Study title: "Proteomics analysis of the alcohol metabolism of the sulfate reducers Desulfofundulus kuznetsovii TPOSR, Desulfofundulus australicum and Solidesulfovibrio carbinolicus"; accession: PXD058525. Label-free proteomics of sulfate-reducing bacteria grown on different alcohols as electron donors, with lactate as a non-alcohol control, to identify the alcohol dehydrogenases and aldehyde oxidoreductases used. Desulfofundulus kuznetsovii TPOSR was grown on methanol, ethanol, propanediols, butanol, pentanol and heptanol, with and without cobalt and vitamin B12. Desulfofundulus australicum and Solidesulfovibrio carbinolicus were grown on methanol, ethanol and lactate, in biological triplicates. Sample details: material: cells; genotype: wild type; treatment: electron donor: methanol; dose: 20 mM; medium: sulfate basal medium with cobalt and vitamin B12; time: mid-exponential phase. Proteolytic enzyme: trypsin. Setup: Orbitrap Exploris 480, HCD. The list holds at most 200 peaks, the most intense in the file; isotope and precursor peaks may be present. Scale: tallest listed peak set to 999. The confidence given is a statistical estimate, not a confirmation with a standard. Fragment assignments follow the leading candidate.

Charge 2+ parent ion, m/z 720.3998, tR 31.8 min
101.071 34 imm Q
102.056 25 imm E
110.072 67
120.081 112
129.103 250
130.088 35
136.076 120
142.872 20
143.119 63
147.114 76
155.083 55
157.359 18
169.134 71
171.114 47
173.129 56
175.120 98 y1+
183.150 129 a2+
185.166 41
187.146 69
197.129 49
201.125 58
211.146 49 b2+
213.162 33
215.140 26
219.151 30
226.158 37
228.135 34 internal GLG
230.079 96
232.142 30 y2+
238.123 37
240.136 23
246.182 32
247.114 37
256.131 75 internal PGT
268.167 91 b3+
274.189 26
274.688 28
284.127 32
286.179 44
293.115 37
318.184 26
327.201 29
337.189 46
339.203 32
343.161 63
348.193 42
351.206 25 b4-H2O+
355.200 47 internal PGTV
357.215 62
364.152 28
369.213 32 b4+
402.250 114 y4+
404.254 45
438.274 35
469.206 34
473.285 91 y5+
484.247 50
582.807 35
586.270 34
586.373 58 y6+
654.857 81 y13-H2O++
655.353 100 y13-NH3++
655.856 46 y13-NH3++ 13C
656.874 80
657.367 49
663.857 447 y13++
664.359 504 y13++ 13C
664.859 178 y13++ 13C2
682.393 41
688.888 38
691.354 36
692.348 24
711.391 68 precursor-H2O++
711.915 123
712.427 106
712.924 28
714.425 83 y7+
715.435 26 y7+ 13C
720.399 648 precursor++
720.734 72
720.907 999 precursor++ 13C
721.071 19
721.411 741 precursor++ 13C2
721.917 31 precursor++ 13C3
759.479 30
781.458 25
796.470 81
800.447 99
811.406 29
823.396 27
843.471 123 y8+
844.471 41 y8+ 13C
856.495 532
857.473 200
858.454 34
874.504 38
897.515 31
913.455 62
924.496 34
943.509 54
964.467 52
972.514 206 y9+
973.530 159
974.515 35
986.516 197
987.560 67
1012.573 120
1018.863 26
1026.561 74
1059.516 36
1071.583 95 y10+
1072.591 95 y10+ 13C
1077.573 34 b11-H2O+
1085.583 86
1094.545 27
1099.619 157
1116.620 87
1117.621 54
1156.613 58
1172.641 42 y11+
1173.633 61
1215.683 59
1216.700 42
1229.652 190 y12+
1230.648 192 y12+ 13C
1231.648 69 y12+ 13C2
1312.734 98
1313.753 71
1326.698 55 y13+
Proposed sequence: LPGTVEEQLAGLGR, 0.99
PTMs: none | Theoretical neutral mass: 1438.7780 Da | Precursor error: +4.9 ppm | Bonds covered: 12 of 13 | Source protein: Cytosolic protein (C3Y92_14065, A0A4P6HML3) | Residues: 78-91 | Precursor neutral mass: 1438.785 Da | Stretches of unproven order: G11-L12
Likely also present: KPVEIDELLGTVK [z=2] - 147.114 is y1+ | 226.158 is b2+ | 246.182 is y2+ | 404.254 is y4+ | 1116.620 is y10+ | 1215.683 is y11+ | 1312.734 is y12+